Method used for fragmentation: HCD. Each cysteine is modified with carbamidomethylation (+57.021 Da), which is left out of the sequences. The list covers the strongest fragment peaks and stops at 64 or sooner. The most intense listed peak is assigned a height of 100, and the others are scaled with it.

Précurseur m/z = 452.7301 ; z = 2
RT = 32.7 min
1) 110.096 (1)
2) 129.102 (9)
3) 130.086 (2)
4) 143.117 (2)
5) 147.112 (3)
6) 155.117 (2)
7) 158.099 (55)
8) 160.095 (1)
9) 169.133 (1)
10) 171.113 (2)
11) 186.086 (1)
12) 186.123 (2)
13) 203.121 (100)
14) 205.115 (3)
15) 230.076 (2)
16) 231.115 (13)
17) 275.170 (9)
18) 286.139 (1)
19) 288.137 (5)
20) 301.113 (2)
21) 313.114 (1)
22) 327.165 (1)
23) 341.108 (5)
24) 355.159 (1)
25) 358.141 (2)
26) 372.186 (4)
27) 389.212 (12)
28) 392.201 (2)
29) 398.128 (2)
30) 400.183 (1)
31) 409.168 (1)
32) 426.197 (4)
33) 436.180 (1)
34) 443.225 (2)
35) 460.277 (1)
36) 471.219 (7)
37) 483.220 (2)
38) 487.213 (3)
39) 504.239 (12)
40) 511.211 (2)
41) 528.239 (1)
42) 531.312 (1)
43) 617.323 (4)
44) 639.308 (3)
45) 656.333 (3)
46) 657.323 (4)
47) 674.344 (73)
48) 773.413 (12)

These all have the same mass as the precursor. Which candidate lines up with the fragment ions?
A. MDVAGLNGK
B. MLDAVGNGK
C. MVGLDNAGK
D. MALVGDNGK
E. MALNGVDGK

It is C, MVGLDNAGK. Matches (b and y ions) = 2 for A, 2 for B, 9 for C, 2 for D and 2 for E.

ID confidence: firm, 99%
Interpreted peaks:
203.121,a(2)
674.344,y(7)
231.115,b(2)
773.413,y(8)
389.212,y(4)
504.239,y(5)
275.170,y(3)
129.102,y(1)-H2O
288.137,b(3)
657.323,y(7)-NH3
617.323,y(6)
372.186,y(4)-NH3
656.333,y(7)-H2O
147.112,y(1)
487.213,y(5)-NH3
230.076,internal DN
143.117,internal GL-CO
186.123,y(2)-H2O
130.086,y(1)-NH3
301.113,internal DNA
171.113,internal GL
400.183,internal GLDN
186.086,internal NA
286.139,internal GLD